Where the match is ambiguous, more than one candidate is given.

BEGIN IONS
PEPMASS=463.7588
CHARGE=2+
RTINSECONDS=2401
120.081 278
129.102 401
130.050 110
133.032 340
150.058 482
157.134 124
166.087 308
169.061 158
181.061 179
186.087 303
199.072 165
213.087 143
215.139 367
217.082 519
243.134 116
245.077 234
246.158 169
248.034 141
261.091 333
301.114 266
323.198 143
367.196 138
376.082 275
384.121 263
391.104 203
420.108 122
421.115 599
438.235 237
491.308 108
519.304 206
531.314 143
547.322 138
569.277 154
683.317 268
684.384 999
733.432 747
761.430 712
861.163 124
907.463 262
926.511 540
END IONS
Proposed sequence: LEHKGPVF (prob. 85%) / none of these (prob. 15%)
Mods: none
Elemental formula: C44H67N11O11
Monoisotopic mass: 925.5022 Da
Precursor mass error: +1.0 ppm
Share of listed intensity explained: 37%
Bond coverage: 3 of 7
Protein: DNA topoisomerase 1 (TOP1, P11387)
Taxon: Homo sapiens
Neutral mass: 925.503 Da
Labelled peaks:
  120.081 F immonium
  166.087 y1
  215.139 a2
  243.134 b2
  547.322 y5
  684.384 y6
  733.432 a7
  761.430 b7
  926.511 p

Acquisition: Source species: Homo sapiens. The sample: material: primary tumor tissue (large intestine); clinical group: colorectal adenocarcinoma; extract: HLA class I peptides (W6/32 immunoprecipitation). Which protease was used? None; the peptides were measured undigested. The mass spectrometer used for acquisition was Orbitrap Ascend.